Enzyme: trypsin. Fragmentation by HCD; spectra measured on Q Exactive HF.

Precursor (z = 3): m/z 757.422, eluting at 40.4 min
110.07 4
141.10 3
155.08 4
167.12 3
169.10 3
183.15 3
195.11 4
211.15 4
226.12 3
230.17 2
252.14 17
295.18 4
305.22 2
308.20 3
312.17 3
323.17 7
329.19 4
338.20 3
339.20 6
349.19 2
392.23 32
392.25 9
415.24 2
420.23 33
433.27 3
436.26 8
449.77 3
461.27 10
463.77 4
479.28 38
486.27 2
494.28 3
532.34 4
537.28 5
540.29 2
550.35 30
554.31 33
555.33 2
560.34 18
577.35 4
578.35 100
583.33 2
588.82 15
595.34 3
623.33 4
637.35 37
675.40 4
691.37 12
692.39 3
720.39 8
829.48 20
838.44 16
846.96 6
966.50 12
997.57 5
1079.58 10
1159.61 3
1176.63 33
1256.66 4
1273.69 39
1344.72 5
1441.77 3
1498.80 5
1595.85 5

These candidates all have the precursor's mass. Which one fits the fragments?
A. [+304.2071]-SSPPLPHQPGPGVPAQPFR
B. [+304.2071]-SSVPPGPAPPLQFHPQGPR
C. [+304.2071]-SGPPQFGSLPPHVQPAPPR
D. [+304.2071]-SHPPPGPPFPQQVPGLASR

The answer is B. Match counts for b and y ions: 2 for A, 22 for B, 1 for C and 1 for D.

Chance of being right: 0.99
Ion assignments:
ion	m/z
y3	329.19
y5	554.31
y6	691.37
y7	838.44
y8	966.50
y9	1079.58
y9^2	540.29
y10	1176.63
y10^2	588.82
y11	1273.69
y11^2	637.35
y12	1344.72
y13	1441.77
y14	1498.80
y15	1595.85
y16^2	846.96
b1	392.25
b2	479.28
b3	578.35
b4	675.40
b6	829.48
b8	997.57
y3-17	312.17
y5-17	537.28
y10-17	1159.61
y11-17	1256.66
b2-18	461.27
b3-18	560.34
a3	550.35
int(PA-28)	141.10
int(PG)	155.08
int(PP-28)	167.12
int(PA)	169.10
int(PL-28)	183.15
int(PP)	195.11
int(PL)	211.15
int(PQ)	226.12
int(PPG)	252.14
int(PPL)	308.20
int(PGPA)	323.17
int(PLQ)	339.20
int(PPGP)	349.19
int(PPGPA)	420.23
int(PPLQ)	436.26
int(PLQF)	486.27
int(PPLQF)	583.33
int(PLQFH)	623.33
int(PPLQFH)	720.39
Imm-H	110.07
tag ion	305.22